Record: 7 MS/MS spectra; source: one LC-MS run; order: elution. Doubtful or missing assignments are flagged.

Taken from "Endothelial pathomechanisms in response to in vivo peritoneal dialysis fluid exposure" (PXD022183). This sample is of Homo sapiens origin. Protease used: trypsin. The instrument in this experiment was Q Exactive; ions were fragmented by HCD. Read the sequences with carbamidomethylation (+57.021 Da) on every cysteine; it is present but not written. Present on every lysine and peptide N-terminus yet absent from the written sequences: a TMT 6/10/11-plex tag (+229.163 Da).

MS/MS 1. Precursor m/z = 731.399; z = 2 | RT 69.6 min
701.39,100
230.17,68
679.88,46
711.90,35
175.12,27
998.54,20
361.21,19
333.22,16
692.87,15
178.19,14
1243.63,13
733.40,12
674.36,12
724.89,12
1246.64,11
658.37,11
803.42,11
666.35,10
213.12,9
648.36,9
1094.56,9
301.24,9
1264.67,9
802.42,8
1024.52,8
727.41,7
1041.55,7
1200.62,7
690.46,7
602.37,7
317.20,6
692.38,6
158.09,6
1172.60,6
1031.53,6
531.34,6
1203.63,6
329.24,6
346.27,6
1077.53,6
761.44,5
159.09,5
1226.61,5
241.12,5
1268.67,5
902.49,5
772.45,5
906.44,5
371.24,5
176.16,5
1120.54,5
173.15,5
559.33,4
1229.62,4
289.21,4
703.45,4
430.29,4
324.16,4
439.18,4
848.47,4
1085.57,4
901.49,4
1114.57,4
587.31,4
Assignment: SITQQDRDLR selected as M+1 (80%)
Peak assignments:
701.39,100 unassigned
230.17,68 tag ion
679.88,46 unassigned
711.90,35 unassigned
175.12,27 y1
998.54,20 unassigned
361.21,19 unassigned
333.22,16 unassigned
692.87,15 unassigned
178.19,14 unassigned
1243.63,13 unassigned
733.40,12 unassigned
674.36,12 y5
724.89,12 unassigned
1246.64,11 unassigned
658.37,11 unassigned
803.42,11 y6 13C
666.35,10 unassigned
213.12,9 unassigned
648.36,9 unassigned
1094.56,9 unassigned
301.24,9 unassigned
1264.67,9 unassigned
802.42,8 y6
1024.52,8 unassigned
727.41,7 unassigned
1041.55,7 b7-NH3
1200.62,7 unassigned
690.46,7 unassigned
602.37,7 unassigned
317.20,6 b1
692.38,6 unassigned
158.09,6 y1-NH3
1172.60,6 unassigned
1031.53,6 y8
531.34,6 b3
1203.63,6 unassigned
329.24,6 unassigned
346.27,6 unassigned
1077.53,6 unassigned
761.44,5 unassigned
159.09,5 unassigned
1226.61,5 unassigned
241.12,5 unassigned
1268.67,5 b9-H2O
902.49,5 unassigned
772.45,5 unassigned
906.44,5 unassigned
371.24,5 unassigned
176.16,5 unassigned
1120.54,5 unassigned
173.15,5 unassigned
559.33,4 y4
1229.62,4 unassigned
289.21,4 a1
703.45,4 unassigned
430.29,4 b2
324.16,4 unassigned
439.18,4 unassigned
848.47,4 unassigned
1085.57,4 unassigned
901.49,4 unassigned
1114.57,4 unassigned
587.31,4 b8^2+

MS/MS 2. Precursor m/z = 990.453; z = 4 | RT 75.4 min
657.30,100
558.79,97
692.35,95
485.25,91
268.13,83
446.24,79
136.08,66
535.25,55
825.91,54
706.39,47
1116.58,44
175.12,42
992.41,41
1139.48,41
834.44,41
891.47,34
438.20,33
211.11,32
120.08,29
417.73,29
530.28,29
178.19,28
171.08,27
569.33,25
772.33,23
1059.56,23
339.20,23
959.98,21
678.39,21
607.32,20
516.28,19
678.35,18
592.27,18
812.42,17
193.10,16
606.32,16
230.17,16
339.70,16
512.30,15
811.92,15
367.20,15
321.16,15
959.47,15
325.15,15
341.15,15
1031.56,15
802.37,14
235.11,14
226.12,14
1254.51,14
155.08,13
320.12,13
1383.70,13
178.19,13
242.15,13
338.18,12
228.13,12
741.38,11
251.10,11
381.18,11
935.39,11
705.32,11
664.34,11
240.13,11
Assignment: GPQGHQGPAGPP[Oxidation]GPP[Oxidation]GPP[Oxidation]GPP[Oxidation]GVSGGGYDFGYDGDFYR (70%)
Peak assignments:
657.30,100 y5
558.79,97 b10^2+
692.35,95 b13^2+
485.25,91 y3
268.13,83 int(GPP[Oxidation])
446.24,79 b7^2+
136.08,66 immonium Y
535.25,55 int(PP[Oxidation]GPP[Oxidation]G)
825.91,54 b16^2+
706.39,47 b5
1116.58,44 b10
175.12,42 y1
992.41,41 y8
1139.48,41 y9
834.44,41 b6
891.47,34 b7
438.20,33 int(P[Oxidation]GPP[Oxidation]G)
211.11,32 int(PP[Oxidation])
120.08,29 immonium F
417.73,29 b6^2+
530.28,29 b9^2+
178.19,28 unassigned
171.08,27 int(P[Oxidation]G)
569.33,25 b4
772.33,23 y6
1059.56,23 b9
339.20,23 unassigned
959.98,21 b19^2+ 13C
678.39,21 a5
607.32,20 b11^2+
516.28,19 unassigned
678.35,18 unassigned
592.27,18 unassigned
812.42,17 unassigned
193.10,16 unassigned
606.32,16 unassigned
230.17,16 tag ion
339.70,16 unassigned
512.30,15 b3
811.92,15 unassigned
367.20,15 int(PP[Oxidation]GV)
321.16,15 y2-NH3
959.47,15 b19^2+
325.15,15 int(GPP[Oxidation]G)
341.15,15 unassigned
1031.56,15 a9
802.37,14 unassigned
235.11,14 unassigned
226.12,14 int(PQ)
1254.51,14 y10
155.08,13 int(GP)
320.12,13 int(DFG)
1383.70,13 b13
178.19,13 unassigned
242.15,13 unassigned
338.18,12 y2
228.13,12 unassigned
741.38,11 unassigned
251.10,11 unassigned
381.18,11 int(P[Oxidation]GPP[Oxidation])
935.39,11 y7
705.32,11 unassigned
664.34,11 unassigned
240.13,11 unassigned

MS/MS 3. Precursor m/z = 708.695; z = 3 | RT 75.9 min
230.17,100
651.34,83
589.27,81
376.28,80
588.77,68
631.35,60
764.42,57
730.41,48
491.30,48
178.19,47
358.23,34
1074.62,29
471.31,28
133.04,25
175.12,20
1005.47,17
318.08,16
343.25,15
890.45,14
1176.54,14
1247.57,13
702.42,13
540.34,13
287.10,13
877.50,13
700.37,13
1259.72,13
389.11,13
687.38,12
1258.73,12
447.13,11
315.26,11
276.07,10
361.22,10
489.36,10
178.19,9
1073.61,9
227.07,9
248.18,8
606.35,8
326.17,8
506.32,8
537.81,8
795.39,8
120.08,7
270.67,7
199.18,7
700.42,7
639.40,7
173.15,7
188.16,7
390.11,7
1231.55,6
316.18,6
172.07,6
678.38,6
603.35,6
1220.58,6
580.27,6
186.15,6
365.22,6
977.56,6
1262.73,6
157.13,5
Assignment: QICVCDNGAILCDK (99%)
Modified residues: only the fixed ones
Share of listed intensity explained: 56%
Peak assignments:
230.17,100 tag ion
651.34,83 y3
589.27,81 unassigned
376.28,80 y1
588.77,68 unassigned
631.35,60 b3
764.42,57 y4
730.41,48 b4
491.30,48 y2
178.19,47 unassigned
358.23,34 b1
1074.62,29 unassigned
471.31,28 b2
133.04,25 immonium C(cam)
175.12,20 unassigned
1005.47,17 b6
318.08,16 unassigned
343.25,15 unassigned
890.45,14 b5
1176.54,14 b8
1247.57,13 b9
702.42,13 a4
540.34,13 unassigned
287.10,13 int(DNG)
877.50,13 y5
700.37,13 unassigned
1259.72,13 unassigned
389.11,13 unassigned
687.38,12 unassigned
1258.73,12 unassigned
447.13,11 int(CDNG)
315.26,11 unassigned
276.07,10 int(CD)
361.22,10 unassigned
489.36,10 unassigned
178.19,9 unassigned
1073.61,9 unassigned
227.07,9 unassigned
248.18,8 unassigned
606.35,8 unassigned
326.17,8 y3^2+
506.32,8 unassigned
537.81,8 unassigned
795.39,8 unassigned
120.08,7 unassigned
270.67,7 unassigned
199.18,7 unassigned
700.42,7 unassigned
639.40,7 unassigned
173.15,7 unassigned
188.16,7 unassigned
390.11,7 int(CDN)
1231.55,6 unassigned
316.18,6 unassigned
172.07,6 int(NG)
678.38,6 unassigned
603.35,6 a3
1220.58,6 unassigned
580.27,6 unassigned
186.15,6 unassigned
365.22,6 unassigned
977.56,6 unassigned
1262.73,6 unassigned
157.13,5 unassigned

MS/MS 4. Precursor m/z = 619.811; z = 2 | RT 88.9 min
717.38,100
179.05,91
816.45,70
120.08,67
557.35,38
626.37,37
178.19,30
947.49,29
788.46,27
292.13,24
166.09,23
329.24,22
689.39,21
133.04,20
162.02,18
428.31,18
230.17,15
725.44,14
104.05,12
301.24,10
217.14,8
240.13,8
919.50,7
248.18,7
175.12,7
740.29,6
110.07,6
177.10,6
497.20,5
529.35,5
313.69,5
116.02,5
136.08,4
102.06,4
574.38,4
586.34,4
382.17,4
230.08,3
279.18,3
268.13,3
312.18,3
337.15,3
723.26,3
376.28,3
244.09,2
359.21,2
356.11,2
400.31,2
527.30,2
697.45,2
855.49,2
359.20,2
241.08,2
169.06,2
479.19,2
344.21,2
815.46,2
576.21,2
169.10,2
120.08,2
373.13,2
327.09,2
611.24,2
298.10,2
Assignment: VVECVMLC (99%)
Modified residues: only the fixed ones
Share of listed intensity explained: 61%
Peak assignments:
717.38,100 b4
179.05,91 y1
816.45,70 b5
120.08,67 unassigned
557.35,38 b3
626.37,37 unassigned
178.19,30 unassigned
947.49,29 b6
788.46,27 a5
292.13,24 y2
166.09,23 unassigned
329.24,22 b1
689.39,21 a4
133.04,20 immonium C(cam)
162.02,18 unassigned
428.31,18 b2
230.17,15 tag ion
725.44,14 unassigned
104.05,12 immonium M
301.24,10 a1
217.14,8 unassigned
240.13,8 unassigned
919.50,7 a6
248.18,7 unassigned
175.12,7 unassigned
740.29,6 unassigned
110.07,6 unassigned
177.10,6 unassigned
497.20,5 unassigned
529.35,5 a3
313.69,5 unassigned
116.02,5 unassigned
136.08,4 unassigned
102.06,4 immonium E
574.38,4 unassigned
586.34,4 unassigned
382.17,4 unassigned
230.08,3 unassigned
279.18,3 unassigned
268.13,3 unassigned
312.18,3 unassigned
337.15,3 unassigned
723.26,3 unassigned
376.28,3 unassigned
244.09,2 unassigned
359.21,2 unassigned
356.11,2 unassigned
400.31,2 a2
527.30,2 unassigned
697.45,2 unassigned
855.49,2 unassigned
359.20,2 unassigned
241.08,2 unassigned
169.06,2 unassigned
479.19,2 unassigned
344.21,2 unassigned
815.46,2 unassigned
576.21,2 unassigned
169.10,2 unassigned
120.08,2 unassigned
373.13,2 unassigned
327.09,2 unassigned
611.24,2 unassigned
298.10,2 unassigned

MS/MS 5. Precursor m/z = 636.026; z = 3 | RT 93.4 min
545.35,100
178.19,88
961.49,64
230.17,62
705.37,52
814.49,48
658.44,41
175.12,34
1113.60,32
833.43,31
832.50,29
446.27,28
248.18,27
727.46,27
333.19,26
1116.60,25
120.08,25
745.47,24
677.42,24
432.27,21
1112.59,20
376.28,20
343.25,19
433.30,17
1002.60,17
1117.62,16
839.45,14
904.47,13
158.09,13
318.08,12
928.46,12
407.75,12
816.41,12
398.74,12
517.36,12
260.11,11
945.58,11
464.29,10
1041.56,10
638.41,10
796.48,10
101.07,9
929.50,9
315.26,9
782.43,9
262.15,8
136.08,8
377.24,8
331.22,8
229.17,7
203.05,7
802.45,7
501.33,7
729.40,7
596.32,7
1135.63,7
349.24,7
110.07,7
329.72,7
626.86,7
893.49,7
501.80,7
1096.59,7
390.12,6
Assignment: TTLLSSLGAQCVIASR (99%)
Modified residues: only the fixed ones
Share of listed intensity explained: 56%
Peak assignments:
545.35,100 b3
178.19,88 unassigned
961.49,64 y9
230.17,62 tag ion
705.37,52 y6
814.49,48 b6-H2O
658.44,41 b4
175.12,34 y1
1113.60,32 unassigned
833.43,31 y7
832.50,29 b6
446.27,28 y4
248.18,27 unassigned
727.46,27 b5-H2O
333.19,26 y3
1116.60,25 unassigned
120.08,25 unassigned
745.47,24 b5
677.42,24 unassigned
432.27,21 b2
1112.59,20 unassigned
376.28,20 unassigned
343.25,19 unassigned
433.30,17 unassigned
1002.60,17 b8
1117.62,16 unassigned
839.45,14 unassigned
904.47,13 y8
158.09,13 y1-NH3
318.08,12 unassigned
928.46,12 unassigned
407.75,12 unassigned
816.41,12 y7-NH3
398.74,12 unassigned
517.36,12 a3
260.11,11 int(CV)
945.58,11 b7
464.29,10 unassigned
1041.56,10 unassigned
638.41,10 unassigned
796.48,10 unassigned
101.07,9 immonium Q
929.50,9 unassigned
315.26,9 unassigned
782.43,9 unassigned
262.15,8 y2
136.08,8 unassigned
377.24,8 unassigned
331.22,8 b1
229.17,7 unassigned
203.05,7 unassigned
802.45,7 unassigned
501.33,7 unassigned
729.40,7 unassigned
596.32,7 unassigned
1135.63,7 unassigned
349.24,7 unassigned
110.07,7 unassigned
329.72,7 unassigned
626.86,7 unassigned
893.49,7 unassigned
501.80,7 unassigned
1096.59,7 unassigned
390.12,6 unassigned

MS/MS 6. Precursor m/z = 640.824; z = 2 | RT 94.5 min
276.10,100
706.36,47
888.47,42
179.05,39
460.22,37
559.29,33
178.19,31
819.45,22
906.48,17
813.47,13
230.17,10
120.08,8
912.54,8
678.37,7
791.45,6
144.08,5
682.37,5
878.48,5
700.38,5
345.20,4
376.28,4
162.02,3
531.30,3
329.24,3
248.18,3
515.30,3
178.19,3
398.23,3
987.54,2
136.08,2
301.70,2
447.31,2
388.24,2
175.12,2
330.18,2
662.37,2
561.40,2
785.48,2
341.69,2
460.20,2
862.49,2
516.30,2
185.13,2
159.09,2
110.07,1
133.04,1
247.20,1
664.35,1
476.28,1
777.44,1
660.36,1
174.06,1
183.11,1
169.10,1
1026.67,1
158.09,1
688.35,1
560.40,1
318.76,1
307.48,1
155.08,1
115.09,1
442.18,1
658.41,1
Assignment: DDVFLSVPC (99%)
Modified residues: only the fixed ones
Share of listed intensity explained: 74%
Peak assignments:
276.10,100 y2
706.36,47 b4
888.47,42 b6-H2O
179.05,39 y1
460.22,37 b2
559.29,33 b3
178.19,31 unassigned
819.45,22 b5
906.48,17 b6
813.47,13 unassigned
230.17,10 tag ion
120.08,8 immonium F
912.54,8 unassigned
678.37,7 a4
791.45,6 a5
144.08,5 unassigned
682.37,5 unassigned
878.48,5 a6
700.38,5 unassigned
345.20,4 b1
376.28,4 unassigned
162.02,3 unassigned
531.30,3 a3
329.24,3 unassigned
248.18,3 unassigned
515.30,3 unassigned
178.19,3 unassigned
398.23,3 unassigned
987.54,2 b7-H2O
136.08,2 unassigned
301.70,2 unassigned
447.31,2 unassigned
388.24,2 unassigned
175.12,2 unassigned
330.18,2 unassigned
662.37,2 unassigned
561.40,2 unassigned
785.48,2 unassigned
341.69,2 unassigned
460.20,2 unassigned
862.49,2 unassigned
516.30,2 unassigned
185.13,2 unassigned
159.09,2 unassigned
110.07,1 unassigned
133.04,1 immonium C(cam)
247.20,1 unassigned
664.35,1 unassigned
476.28,1 unassigned
777.44,1 unassigned
660.36,1 unassigned
174.06,1 unassigned
183.11,1 unassigned
169.10,1 unassigned
1026.67,1 unassigned
158.09,1 unassigned
688.35,1 b4-H2O
560.40,1 unassigned
318.76,1 unassigned
307.48,1 unassigned
155.08,1 unassigned
115.09,1 unassigned
442.18,1 unassigned
658.41,1 unassigned

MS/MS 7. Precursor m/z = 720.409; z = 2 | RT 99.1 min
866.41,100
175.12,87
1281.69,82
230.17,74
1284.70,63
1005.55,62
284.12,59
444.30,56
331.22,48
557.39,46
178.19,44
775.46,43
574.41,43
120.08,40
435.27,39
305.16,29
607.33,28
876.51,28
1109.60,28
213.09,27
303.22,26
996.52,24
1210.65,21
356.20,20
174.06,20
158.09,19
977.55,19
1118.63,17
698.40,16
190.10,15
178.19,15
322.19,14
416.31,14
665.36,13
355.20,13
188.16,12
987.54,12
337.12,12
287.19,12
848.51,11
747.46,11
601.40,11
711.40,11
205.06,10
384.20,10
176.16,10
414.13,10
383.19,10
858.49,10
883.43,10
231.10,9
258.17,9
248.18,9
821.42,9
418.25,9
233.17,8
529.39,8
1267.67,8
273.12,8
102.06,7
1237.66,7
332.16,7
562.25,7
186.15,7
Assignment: TLLW[Dioxidation]TELFR (90%)
Modified residues: dioxidation on W4
Share of listed intensity explained: 62%
Peak assignments:
866.41,100 y6-NH3
175.12,87 y1
1281.69,82 unassigned
230.17,74 tag ion
1284.70,63 unassigned
1005.55,62 b6
284.12,59 unassigned
444.30,56 b2
331.22,48 b1
557.39,46 b3
178.19,44 unassigned
775.46,43 b4
574.41,43 unassigned
120.08,40 immonium F
435.27,39 y3
305.16,29 y2-NH3
607.33,28 unassigned
876.51,28 b5
1109.60,28 y8
213.09,27 int(TE-H2O)
303.22,26 a1
996.52,24 y7
1210.65,21 unassigned
356.20,20 unassigned
174.06,20 unassigned
158.09,19 y1-NH3
977.55,19 a6
1118.63,17 b7
698.40,16 unassigned
190.10,15 unassigned
178.19,15 unassigned
322.19,14 y2
416.31,14 a2
665.36,13 y5
355.20,13 unassigned
188.16,12 unassigned
987.54,12 b6-H2O
337.12,12 unassigned
287.19,12 unassigned
848.51,11 a5
747.46,11 a4
601.40,11 unassigned
711.40,11 prec-H2O^2+
205.06,10 unassigned
384.20,10 unassigned
176.16,10 unassigned
414.13,10 unassigned
383.19,10 unassigned
858.49,10 b5-H2O
883.43,10 y6
231.10,9 int(TE)
258.17,9 unassigned
248.18,9 unassigned
821.42,9 unassigned
418.25,9 y3-NH3
233.17,8 unassigned
529.39,8 a3
1267.67,8 unassigned
273.12,8 unassigned
102.06,7 immonium E
1237.66,7 unassigned
332.16,7 int(LW[Dioxidation])
562.25,7 int(LW[Dioxidation]TE)
186.15,7 unassigned